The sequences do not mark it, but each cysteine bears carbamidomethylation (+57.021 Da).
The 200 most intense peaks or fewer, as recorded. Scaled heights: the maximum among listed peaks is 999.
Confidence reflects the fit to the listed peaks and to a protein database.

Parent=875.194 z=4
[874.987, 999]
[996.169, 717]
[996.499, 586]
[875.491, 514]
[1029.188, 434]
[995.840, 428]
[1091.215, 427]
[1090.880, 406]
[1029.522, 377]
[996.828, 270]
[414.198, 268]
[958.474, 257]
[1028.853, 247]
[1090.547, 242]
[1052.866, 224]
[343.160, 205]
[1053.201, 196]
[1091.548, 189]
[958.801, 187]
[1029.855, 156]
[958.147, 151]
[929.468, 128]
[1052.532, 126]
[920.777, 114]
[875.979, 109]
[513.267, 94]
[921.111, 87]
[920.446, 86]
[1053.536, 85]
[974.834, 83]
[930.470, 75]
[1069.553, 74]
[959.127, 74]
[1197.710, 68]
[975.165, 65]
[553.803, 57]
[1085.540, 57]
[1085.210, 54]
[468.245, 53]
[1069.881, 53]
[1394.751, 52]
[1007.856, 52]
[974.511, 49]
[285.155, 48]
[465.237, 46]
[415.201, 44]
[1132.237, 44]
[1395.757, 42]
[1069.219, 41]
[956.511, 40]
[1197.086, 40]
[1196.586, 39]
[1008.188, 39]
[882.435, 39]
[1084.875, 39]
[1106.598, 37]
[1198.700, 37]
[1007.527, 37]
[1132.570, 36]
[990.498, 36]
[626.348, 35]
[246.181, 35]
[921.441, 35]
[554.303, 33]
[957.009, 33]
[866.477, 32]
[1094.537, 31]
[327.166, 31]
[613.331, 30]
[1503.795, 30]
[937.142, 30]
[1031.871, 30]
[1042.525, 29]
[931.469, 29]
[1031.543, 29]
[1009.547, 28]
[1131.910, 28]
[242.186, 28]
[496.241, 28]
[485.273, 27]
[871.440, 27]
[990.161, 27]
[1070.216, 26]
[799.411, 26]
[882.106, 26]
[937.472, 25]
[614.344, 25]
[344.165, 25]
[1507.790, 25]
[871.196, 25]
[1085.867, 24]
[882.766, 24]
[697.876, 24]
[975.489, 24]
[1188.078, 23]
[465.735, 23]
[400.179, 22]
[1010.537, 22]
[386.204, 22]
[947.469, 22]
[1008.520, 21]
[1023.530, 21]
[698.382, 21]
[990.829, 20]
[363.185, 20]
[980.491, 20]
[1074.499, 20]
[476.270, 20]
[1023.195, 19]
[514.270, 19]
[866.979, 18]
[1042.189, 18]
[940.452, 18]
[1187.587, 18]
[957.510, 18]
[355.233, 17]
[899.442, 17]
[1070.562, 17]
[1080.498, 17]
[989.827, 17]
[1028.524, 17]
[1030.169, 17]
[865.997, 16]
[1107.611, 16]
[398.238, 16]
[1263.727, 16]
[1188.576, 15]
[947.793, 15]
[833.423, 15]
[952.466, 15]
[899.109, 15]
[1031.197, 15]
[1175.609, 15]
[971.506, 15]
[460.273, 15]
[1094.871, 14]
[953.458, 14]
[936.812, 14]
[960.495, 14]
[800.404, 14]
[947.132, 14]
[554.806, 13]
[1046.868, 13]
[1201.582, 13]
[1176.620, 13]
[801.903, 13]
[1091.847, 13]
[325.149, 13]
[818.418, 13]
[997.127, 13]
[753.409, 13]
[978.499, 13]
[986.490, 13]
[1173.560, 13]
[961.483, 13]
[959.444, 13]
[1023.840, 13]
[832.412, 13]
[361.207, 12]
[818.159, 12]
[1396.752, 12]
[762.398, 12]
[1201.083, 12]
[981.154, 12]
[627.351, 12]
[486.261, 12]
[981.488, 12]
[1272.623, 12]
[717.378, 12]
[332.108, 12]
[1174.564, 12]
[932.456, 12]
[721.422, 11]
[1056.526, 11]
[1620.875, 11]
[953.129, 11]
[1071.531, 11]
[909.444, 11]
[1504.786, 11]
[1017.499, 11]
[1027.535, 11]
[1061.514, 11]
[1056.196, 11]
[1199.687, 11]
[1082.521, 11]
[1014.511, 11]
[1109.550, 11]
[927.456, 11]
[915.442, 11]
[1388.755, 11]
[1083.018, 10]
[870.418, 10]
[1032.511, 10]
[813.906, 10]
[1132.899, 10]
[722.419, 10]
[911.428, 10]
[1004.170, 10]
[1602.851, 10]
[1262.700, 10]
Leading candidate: DINAVLIDM[Oxidation]ERQGDVYRQGTTPPIWHLTDK
Confidence: 0.90
Chemical formula: C153H241N43O49S; Calculated mass: 3496.7409 Da; Matched intensity: 62%; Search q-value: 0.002; From protein: Double-stranded RNA-specific adenosine deaminase (ADAR, P55265); Location: 329-358; Organism: Homo sapiens; Observed mass: 3496.747 Da; Order taken from the database: D1-I2, M9-D14, V15-T21, P23-I24, T28-K30
Fragment matches:
int(NAV) 285.155
b3-18 325.149
b3 343.160
b3 iso1 344.165
y3 363.185
a4 386.204
int(INAV) 398.238
int(QGDV) 400.179
b4 414.198
b4 iso1 415.201
y4 476.270
a5 485.273
b5-17 496.241
b5 513.267
b5 iso1 514.270
y9^2 553.803
y9^2 iso1 554.303
y9^2 iso2 554.806
y5 613.331
b6 626.348
b6 iso1 627.351
b7-18 721.422
b7-18 iso1 722.419
y6 799.411
y28^4 818.159
y22^3 882.106
y22^3 iso1 882.435
y22^3 iso2 882.766
y23^3 920.446
y23^3 iso1 920.777
y23^3 iso2 921.111
y23^3 iso3 921.441
y16^2 956.511
y16^2 iso1 957.009
y16^2 iso2 957.510
y24^3 958.147
y24^3 iso1 958.474
y24^3 iso2 958.801
y24^3 iso3 959.127
y25^3 995.840
y25^3 iso1 996.169
y25^3 iso2 996.499
y25^3 iso3 996.828
y8 1009.547
y26^3 1028.853
y26^3 iso1 1029.188
y26^3 iso2 1029.522
y26^3 iso3 1029.855
y27^3 1052.532
y27^3 iso1 1052.866
y27^3 iso2 1053.201
y27^3 iso3 1053.536
y28^3 1090.547
y28^3 iso1 1090.880
y28^3 iso2 1091.215
y28^3 iso3 1091.548
y9 1106.598
y9 iso1 1107.611
y20-18^2 1175.609
b21-18^2 1187.587
b21-18^2 iso1 1188.078
b21-18^2 iso2 1188.576
b21^2 1196.586
b21^2 iso1 1197.086

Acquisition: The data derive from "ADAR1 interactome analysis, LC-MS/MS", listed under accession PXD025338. The sample was sourced from Homo sapiens. Recorded for this sample: strain: HEK-293T; material: cells. Digested with trypsin. Instrument used: Q Exactive. Fragmentation used: HCD.